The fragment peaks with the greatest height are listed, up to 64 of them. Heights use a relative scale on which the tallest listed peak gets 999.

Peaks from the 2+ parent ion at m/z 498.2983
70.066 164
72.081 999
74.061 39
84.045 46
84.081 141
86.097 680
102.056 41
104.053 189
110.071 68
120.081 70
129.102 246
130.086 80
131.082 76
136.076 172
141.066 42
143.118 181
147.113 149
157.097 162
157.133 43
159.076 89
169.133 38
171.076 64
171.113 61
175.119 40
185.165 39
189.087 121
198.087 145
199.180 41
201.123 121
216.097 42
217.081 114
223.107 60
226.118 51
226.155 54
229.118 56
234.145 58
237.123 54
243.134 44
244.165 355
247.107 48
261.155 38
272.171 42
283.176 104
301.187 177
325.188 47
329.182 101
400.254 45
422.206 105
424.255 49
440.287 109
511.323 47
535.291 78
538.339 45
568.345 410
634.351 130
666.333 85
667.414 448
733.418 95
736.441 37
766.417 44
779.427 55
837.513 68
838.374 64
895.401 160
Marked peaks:
- 70.066: immonium P
- 72.081: immonium V
- 74.061: immonium T
- 84.081: immonium K-NH3
- 86.097: immonium L/I
- 129.102: y1-H2O+
- 130.086: y1-NH3+
- 131.082: a2+
- 141.066: b2-H2O+
- 143.118: int(GI-CO)
- 147.113: y1+
- 157.097: int(VG)
- 159.076: b2+
- 171.113: int(GI)
- 198.087: b3-H2O+
- 216.097: b3+
- 226.118: int(GAP)
- 226.155: y2-H2O+
- 244.165: y2+
- 301.187: a4+
- 325.188: int(VGAP)
- 329.182: b4+
- 440.287: y4+
- 511.323: y5+
- 568.345: y6+
- 667.414: y7+
- 837.513: y9+
ID: GTGIVGAPVPK
Estimated probability: 0.99
PTMs: none | Elemental formula: C45H78N12O13 | Precursor error: +0.9 ppm | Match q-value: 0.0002 | Measured neutral mass: 994.582 Da

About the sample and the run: Species of origin: Nezara viridula. Sample details: material: salivary glands; sex and stage: mature female; extract: soluble protein extract, trypsin digest. The sample was digested using trypsin. The instrument used was Q Exactive Plus.